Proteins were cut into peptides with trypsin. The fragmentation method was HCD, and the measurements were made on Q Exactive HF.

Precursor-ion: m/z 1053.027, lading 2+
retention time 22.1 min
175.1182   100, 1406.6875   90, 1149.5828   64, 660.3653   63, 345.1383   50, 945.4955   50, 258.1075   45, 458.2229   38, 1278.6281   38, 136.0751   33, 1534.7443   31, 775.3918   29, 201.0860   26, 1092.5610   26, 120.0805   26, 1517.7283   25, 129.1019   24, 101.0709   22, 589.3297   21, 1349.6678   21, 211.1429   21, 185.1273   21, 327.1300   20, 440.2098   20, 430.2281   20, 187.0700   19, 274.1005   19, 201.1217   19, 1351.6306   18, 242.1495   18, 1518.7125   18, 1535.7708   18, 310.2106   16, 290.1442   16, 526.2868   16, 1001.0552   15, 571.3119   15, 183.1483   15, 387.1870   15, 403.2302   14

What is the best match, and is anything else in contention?
LSGEALQGAEGFGIDASVLDR, 99%

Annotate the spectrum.
101.0709 (Imm-Q), 120.0805 (Imm-F), 175.1182 (y1+), 185.1273 (internal AL), 187.0700 (internal GE), 201.0860 (internal EA), 201.1217 (b2+), 242.1495 (internal LQ), 258.1075 (internal GEA), 274.1005 (internal SGE), 290.1442 (y2+), 345.1383 (internal SGEA), 387.1870 (b4+), 403.2302 (y3+), 430.2281 (a5+), 440.2098 (b5-H2O+), 458.2229 (b5+), 571.3119 (b6+), 589.3297 (y5+), 660.3653 (y6+), 775.3918 (y7+), 945.4955 (y9+), 1092.5610 (y10+), 1149.5828 (y11+), 1278.6281 (y12+), 1349.6678 (y13+), 1406.6875 (y14+), 1517.7283 (y15-NH3+), 1534.7443 (y15+)

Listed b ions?
b2, b4, b5 and b6.